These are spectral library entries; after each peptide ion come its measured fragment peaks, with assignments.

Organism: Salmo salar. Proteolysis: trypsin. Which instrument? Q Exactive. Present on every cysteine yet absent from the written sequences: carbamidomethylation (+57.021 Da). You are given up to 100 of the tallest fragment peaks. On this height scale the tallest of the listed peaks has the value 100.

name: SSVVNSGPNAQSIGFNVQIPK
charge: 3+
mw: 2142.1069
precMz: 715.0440
ions:
  - [173.129, 11, "int SI-CO"]
  - [175.071, 13, "b(2)"]
  - [186.123, 10]
  - [201.123, 15, "int SI"]
  - [212.103, 12, "int PN"]
  - [226.155, 16, "y(2)-H2O"]
  - [244.166, 100, "y(2)"]
  - [256.129, 82, "b(3)-H2O"]
  - [262.119, 12, "int FN"]
  - [274.140, 47, "b(3)"]
  - [283.140, 13, "int PNA"]
  - [319.141, 20, "int GFN"]
  - [333.189, 12]
  - [340.161, 10, "int GPNA"]
  - [342.178, 13, "int NVQ"]
  - [357.250, 20, "y(3)"]
  - [373.212, 14, "b(4)"]
  - [390.215, 10]
  - [409.183, 9]
  - [418.210, 20, "int GFNV"]
  - [427.195, 9]
  - [462.229, 8]
  - [468.284, 9, "y(4)-NH3"]
  - [474.233, 14]
  - [485.309, 12, "y(4)"]
  - [524.208, 11]
  - [529.242, 12]
  - [539.251, 10]
  - [541.236, 11]
  - [546.266, 12]
  - [574.280, 6, "b(6)"]
  - [584.381, 9, "y(5)"]
  - [595.291, 9]
  - [600.311, 6]
  - [642.327, 25]
  - [650.815, 6]
  - [652.277, 7]
  - [659.343, 30]
  - [698.422, 16, "y(6)"]
  - [720.315, 9]
  - [724.346, 30]
  - [729.354, 7]
  - [779.867, 21]
  - [788.376, 37]
  - [818.355, 14]
  - [844.416, 22]
  - [844.919, 34]
  - [879.933, 23]
  - [880.439, 34]
  - [902.510, 68, "y(8)"]
  - [931.444, 15]
  - [961.970, 23]
  - [980.495, 7]
  - [1015.601, 11, "y(9)"]
  - [1050.521, 2]
  - [1059.475, 6]
  - [1102.623, 20, "y(10)"]
  - [1112.531, 2]
  - [1128.540, 3, "b(12)"]
  - [1166.533, 3]
  - [1172.558, 3]
  - [1196.594, 2]
  - [1213.655, 3, "y(11)-NH3"]
  - [1230.677, 3, "y(11)"]
  - [1302.666, 2]
Match confidence: 99%